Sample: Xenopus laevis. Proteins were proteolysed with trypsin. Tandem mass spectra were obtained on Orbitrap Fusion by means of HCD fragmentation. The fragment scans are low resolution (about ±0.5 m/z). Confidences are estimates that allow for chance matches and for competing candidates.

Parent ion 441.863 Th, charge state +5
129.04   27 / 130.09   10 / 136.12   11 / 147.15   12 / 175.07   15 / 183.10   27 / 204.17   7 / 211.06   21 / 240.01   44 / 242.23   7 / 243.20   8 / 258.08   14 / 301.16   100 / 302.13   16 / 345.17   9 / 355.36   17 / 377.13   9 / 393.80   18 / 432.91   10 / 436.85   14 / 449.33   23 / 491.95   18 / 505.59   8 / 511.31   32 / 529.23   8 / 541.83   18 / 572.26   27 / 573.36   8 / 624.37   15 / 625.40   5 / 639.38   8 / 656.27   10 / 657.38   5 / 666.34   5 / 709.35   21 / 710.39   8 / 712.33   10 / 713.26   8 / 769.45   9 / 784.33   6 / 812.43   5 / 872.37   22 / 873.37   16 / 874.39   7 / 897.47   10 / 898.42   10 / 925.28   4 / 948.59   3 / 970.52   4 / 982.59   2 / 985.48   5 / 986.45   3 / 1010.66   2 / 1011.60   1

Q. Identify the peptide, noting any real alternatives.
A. LKLREEQLLPIYHQVAVR [0.99]

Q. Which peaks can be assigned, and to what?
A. {"136.12": "imm Y", "175.07": "y1", "242.23": "b2", "345.17": "y3", "355.36": "y6 2+ or b3", "436.85": "y7 2+ or y11 3+", "449.33": "b7 2+", "511.31": "b4", "541.83": "y9 2+", "572.26": "y5", "573.36": "y5 isotope", "709.35": "y6", "710.39": "y6 isotope", "769.45": "b6", "872.37": "y7", "873.37": "y7 isotope", "897.47": "b7", "985.48": "y8", "986.45": "y8 isotope", "1010.66": "b8", "1011.60": "b8 isotope"}

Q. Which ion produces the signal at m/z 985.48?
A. The signal at m/z 985.48 corresponds to y8, namely the last 8 residues (IYHQVAVR), charge 1+.

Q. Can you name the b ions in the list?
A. b2, b4, b6, b7 and b8.